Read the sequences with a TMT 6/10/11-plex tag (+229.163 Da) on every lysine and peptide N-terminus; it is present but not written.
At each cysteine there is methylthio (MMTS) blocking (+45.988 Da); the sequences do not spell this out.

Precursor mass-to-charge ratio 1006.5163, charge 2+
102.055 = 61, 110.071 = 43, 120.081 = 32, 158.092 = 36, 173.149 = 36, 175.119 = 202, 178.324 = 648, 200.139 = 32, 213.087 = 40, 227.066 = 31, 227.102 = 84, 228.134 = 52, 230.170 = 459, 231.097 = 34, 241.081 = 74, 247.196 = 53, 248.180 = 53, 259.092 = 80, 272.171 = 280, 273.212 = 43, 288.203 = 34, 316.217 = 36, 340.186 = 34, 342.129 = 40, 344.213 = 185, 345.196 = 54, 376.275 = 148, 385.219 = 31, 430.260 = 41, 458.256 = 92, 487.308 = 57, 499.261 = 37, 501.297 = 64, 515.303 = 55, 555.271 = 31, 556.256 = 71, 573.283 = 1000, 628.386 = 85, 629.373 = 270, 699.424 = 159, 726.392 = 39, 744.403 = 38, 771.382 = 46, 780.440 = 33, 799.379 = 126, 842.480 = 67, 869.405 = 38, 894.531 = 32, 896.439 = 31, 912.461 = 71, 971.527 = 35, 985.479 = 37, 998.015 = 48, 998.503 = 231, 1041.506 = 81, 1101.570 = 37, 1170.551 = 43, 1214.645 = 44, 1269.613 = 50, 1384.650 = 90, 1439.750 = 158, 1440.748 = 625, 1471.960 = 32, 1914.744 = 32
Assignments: 175.119 (y1 +R) | 288.203 (y2 +I) | 629.373 (y5 +LNN) | 842.480 (y7 +VN) | 971.527 (y8 +E) | 1439.750 (y12) | 344.213 (b1 +N) | 458.256 (b2 +N) | 573.283 (b3 +D) | 799.379 (b5 +PE) | 912.461 (b6 +L) | 1041.506 (b7 +E) | 1170.551 (b8 +E) | 1269.613 (b9 +V) | 158.092 (y1-NH3) | 385.219 (y3-NH3) | 499.261 (y4-NH3) | 726.392 (y6-NH3) | 555.271 (b3-H2O) | 556.256 (b3-NH3) | 316.217 (a1) | 430.260 (a2) | 771.382 (a5) | 340.186 (internal PEL) | 342.129 (internal DPE) | 102.055 (immonium E) | 230.170 (intact tag)
Candidate: NNDPELEEVNLNNIR
Assignment confidence: 99%
Modified residues: only the fixed ones
Precursor mass error: +0.4 ppm
Explained intensity: 48%
Cleavages seen: 11 of 14
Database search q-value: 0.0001
Order not shown by the fragments: P4-E5, L11-N13

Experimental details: The sample was prepared from Mus musculus. Sample details: strain: C57BL/6J; material: quadriceps muscle; extract: TiO2 phosphopeptide enrichment (acetyl-lysine flow-through); sex: male; mixed groups: young, aged, aged + Corylin, pooled reference. Digestion: trypsin. The instrument in this experiment was Orbitrap Fusion Lumos.